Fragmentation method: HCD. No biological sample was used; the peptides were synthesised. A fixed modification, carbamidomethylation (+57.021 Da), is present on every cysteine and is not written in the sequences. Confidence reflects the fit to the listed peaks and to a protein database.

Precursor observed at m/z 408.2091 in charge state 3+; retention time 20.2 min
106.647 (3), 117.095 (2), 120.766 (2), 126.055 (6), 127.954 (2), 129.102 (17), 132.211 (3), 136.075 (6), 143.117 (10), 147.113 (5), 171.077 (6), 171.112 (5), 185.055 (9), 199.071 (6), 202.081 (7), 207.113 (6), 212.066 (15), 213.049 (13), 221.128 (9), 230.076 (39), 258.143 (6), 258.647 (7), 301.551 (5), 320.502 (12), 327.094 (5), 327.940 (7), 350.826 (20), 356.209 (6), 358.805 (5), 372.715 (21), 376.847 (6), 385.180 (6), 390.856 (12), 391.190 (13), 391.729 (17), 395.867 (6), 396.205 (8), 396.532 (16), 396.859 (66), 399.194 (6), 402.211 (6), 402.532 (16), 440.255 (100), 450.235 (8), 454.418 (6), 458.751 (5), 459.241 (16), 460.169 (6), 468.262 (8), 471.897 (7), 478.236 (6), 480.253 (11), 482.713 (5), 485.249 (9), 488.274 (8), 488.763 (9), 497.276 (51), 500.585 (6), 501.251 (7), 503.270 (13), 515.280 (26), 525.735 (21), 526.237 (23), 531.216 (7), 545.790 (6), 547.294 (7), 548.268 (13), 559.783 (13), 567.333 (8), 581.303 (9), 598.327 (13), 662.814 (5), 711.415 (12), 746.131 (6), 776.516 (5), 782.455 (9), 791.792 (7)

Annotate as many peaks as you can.
| m/z | ion |
|---|---|
| 147.113 | y1 |
| 485.249 | y4 |
| 598.327 | y5 |
| 711.415 | y6 |
| 356.209 | y6++ |
| 782.455 | y7 |
| 391.729 | y7++ |
| 440.255 | y8++ |
| 497.276 | y9++ |
| 230.076 | b2 |
| 129.102 | y1-H2O |
| 581.303 | y5-NH3 |
| 488.274 | y9-H2O++ |
| 488.763 | y9-NH3++ |
| 545.790 | y10-NH3++ |
| 212.066 | b2-H2O |
| 213.049 | b2-NH3 |
| 327.094 | b3-NH3 |
| 202.081 | a2 |
| 402.211 | p-H2O+++ |
| 402.532 | p-NH3+++ |

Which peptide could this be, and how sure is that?
DNNPALLHSNK
Est. probability: 0.99
Runners-up: -

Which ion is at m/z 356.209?
The peak at m/z 356.209 is assigned to y6++, which represents the last 6 residues (LLHSNK), charge 2+.

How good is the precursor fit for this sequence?
The expected m/z is 408.2107, making the error -3.9 ppm.

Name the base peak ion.
At m/z 440.255: y8++, corresponding to the last 8 residues (PALLHSNK), charge 2+.